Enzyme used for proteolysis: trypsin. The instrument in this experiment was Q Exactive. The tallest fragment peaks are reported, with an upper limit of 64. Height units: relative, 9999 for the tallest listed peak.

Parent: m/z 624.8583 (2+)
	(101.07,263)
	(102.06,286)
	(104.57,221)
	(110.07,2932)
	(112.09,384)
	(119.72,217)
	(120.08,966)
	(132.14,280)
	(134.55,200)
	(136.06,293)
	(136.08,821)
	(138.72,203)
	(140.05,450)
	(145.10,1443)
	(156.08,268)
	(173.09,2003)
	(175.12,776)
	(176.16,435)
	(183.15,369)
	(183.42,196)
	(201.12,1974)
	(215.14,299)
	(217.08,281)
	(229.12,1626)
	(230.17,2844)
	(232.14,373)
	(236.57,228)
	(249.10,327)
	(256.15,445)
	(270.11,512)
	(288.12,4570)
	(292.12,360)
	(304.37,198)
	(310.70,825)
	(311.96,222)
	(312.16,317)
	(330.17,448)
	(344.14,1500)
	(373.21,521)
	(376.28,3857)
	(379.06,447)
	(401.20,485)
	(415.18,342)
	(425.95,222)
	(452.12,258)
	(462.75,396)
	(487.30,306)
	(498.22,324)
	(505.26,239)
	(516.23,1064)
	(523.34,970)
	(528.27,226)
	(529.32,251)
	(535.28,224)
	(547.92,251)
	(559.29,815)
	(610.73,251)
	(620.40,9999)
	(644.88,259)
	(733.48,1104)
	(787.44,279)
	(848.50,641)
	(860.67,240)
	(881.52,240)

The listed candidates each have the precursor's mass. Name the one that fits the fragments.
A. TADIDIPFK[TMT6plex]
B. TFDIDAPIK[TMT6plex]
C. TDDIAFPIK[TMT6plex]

Candidate A.

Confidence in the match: very strong
Fragment assignments: [(120.08, "imm(F)"), (145.10, "a2"), (173.09, "b2"), (201.12, "int(DI-CO)"), (229.12, "int(DI)"), (230.17, "whole tag"), (270.11, "b3-H2O"), (288.12, "b3"), (344.14, "int(DID)"), (373.21, "a4"), (376.28, "y1"), (401.20, "b4"), (415.18, "int(ADID)"), (498.22, "b5-H2O"), (516.23, "b5"), (523.34, "y2"), (620.40, "y3"), (733.48, "y4"), (848.50, "y5")]